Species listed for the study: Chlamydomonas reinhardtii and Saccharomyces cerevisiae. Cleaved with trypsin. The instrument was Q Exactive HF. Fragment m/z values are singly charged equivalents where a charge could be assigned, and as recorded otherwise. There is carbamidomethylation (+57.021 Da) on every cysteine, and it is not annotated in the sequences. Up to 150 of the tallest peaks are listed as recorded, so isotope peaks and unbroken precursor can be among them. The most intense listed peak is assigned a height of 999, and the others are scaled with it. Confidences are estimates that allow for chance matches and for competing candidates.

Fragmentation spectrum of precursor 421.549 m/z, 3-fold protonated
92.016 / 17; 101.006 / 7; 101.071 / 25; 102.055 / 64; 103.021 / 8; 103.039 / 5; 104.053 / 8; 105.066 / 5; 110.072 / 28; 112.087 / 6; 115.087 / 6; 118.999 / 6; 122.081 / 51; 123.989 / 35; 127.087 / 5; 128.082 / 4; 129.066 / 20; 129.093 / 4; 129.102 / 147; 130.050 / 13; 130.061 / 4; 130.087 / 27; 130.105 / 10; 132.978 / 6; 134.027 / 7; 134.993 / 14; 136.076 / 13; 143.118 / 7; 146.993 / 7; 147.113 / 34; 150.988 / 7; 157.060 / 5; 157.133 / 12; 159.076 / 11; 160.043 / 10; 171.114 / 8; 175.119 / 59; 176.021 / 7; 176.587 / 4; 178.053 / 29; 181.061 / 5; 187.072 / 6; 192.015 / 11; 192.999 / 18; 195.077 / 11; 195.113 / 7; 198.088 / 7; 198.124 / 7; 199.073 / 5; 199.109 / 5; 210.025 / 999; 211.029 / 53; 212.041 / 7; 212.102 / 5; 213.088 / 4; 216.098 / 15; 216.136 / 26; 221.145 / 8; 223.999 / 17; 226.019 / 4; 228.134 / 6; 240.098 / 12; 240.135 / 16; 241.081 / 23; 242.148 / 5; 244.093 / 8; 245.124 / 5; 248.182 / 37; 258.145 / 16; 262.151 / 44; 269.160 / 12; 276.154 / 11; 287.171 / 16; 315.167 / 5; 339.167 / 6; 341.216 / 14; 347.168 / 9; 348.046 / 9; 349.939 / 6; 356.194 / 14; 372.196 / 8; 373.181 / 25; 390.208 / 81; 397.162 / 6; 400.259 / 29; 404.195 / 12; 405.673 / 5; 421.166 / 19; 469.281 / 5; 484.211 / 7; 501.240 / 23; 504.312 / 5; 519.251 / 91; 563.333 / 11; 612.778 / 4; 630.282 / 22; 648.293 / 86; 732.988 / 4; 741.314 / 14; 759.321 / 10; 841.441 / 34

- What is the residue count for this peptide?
  Number of residues: 11.

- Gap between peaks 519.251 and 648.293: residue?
  Taking the difference yields 129.042, in agreement with glutamate (E), residue mass 129.043.

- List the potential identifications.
  SKALSQEEQSR 99%

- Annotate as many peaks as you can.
  175.119 = y1, 262.151 = y2, 390.208 = y3, 519.251 = y4, 648.293 = y5, 216.136 = b2, 287.171 = b3, 400.259 = b4, 501.240 = b9^2+, 245.124 = y2-NH3, 372.196 = y3-H2O, 373.181 = y3-NH3, 630.282 = y5-H2O, 759.321 = y6-NH3, 198.124 = b2-H2O, 199.109 = b2-NH3, 269.160 = b3-H2O, 469.281 = b5-H2O, 101.071 = Imm-Q, 102.055 = Imm-E, 112.087 = Imm-R-NH3

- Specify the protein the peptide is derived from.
  Bromodomain-containing factor 1 (BDF1, P35817, Saccharomyces cerevisiae), residues 626 to 636.

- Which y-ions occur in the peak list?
  y1, y2, y3, y4 and y5.

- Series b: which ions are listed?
  b2, b3, b4 and b9.

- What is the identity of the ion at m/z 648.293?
  The peak at m/z 648.293 comes from y5, that is, the last 5 residues (EEQSR), charge 1+.